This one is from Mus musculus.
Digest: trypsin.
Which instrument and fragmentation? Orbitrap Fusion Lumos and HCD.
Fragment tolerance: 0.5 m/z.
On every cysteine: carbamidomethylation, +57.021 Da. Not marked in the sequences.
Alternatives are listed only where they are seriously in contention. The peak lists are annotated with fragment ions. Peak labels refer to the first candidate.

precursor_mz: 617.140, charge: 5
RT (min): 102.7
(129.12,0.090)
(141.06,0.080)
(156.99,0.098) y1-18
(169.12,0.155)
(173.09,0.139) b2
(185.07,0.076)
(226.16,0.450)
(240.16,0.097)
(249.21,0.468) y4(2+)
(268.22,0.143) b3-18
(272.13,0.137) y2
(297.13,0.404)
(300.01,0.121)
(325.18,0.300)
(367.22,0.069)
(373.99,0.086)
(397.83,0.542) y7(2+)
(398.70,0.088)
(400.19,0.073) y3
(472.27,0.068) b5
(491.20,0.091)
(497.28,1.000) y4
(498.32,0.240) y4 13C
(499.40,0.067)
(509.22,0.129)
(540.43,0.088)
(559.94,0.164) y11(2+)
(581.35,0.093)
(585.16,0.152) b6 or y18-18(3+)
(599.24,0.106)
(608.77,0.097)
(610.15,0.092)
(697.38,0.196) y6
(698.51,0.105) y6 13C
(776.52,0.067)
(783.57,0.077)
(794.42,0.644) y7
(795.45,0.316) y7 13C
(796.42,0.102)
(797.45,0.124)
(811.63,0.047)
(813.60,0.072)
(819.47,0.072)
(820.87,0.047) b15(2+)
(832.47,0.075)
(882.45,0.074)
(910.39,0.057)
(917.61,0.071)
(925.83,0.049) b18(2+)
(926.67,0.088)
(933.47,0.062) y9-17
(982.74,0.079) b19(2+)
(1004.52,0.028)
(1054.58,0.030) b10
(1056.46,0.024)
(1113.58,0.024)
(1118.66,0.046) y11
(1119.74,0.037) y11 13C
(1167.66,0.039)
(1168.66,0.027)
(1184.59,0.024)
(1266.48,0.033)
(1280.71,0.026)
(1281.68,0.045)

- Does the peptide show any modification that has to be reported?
  No, none.

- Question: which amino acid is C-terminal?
  Arginine, symbol R.

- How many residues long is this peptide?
  30 amino acid residues.

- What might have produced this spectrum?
  ATLADIVEQLQEKEAGPGIPAGVPSLPQPR [99%]

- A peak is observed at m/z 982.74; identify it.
  It is b19(2+) at m/z 982.74: the first 19 residues (ATLADIVEQLQEKEAGPGI), charge 2+.

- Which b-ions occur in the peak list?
  b2, b5, b10, b15, b18 and b19.